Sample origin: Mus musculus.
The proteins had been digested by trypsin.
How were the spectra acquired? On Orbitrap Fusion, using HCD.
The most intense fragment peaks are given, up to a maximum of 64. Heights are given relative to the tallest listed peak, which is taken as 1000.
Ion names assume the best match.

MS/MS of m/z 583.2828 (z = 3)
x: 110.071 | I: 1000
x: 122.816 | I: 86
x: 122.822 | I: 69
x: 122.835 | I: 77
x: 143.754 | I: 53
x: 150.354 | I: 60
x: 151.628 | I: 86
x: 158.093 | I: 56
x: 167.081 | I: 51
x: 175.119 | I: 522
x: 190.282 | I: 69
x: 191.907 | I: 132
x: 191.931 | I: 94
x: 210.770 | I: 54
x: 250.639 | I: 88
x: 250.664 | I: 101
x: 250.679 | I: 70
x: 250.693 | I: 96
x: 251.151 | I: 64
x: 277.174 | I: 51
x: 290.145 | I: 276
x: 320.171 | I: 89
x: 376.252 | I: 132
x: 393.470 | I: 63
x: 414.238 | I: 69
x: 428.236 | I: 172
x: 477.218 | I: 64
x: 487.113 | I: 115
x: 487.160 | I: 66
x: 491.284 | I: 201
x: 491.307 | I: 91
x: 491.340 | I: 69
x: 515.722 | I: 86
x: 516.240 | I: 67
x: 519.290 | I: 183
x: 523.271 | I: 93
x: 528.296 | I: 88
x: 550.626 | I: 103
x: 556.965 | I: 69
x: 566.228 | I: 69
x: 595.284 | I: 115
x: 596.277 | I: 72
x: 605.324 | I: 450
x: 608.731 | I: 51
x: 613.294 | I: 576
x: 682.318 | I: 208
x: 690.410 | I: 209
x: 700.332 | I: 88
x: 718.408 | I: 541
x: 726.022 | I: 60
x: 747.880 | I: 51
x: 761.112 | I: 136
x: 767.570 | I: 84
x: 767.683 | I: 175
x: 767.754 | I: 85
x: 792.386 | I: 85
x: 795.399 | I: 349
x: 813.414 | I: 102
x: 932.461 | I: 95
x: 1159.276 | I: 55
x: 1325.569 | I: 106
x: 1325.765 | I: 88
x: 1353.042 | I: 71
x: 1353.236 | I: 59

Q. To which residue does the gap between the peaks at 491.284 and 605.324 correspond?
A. The gap equals 114.040 and corresponds to asparagine (N), which has a residue mass of 114.043.

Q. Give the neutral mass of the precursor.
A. 1746.827 Da, from (m/z − 1.00728) × 3.

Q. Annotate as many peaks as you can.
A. y1 +R at 175.119, y2 +D at 290.145, y4 +PE at 516.240, y5 +P at 613.294, y8++ +HLS[Phospho] at 515.722, b1 +[TMTpro]-A at 376.252, b2 +D at 491.284, b3 +N at 605.324, b4 +L at 718.408, b5++ +H at 428.236, y1-NH3 at 158.093, y5-H2O at 595.284, y6-H3PO4 at 682.318, y7-H3PO4 at 795.399, y8-H3PO4 at 932.461, y9-H3PO4++ at 523.271, b7-H3PO4++ at 519.290, a4 at 690.410, precursor-H3PO4+++ at 550.626, int LH at 251.151, imm H at 110.071

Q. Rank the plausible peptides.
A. {"[TMTpro]-ADNLHLS[Phospho]PPEDR": "99%"}

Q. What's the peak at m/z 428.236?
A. m/z 428.236 = b5++; the first 5 residues (ADNLH), charge 2+.

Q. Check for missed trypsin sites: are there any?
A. None present.

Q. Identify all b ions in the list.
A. b1, b2, b3, b4 and b5.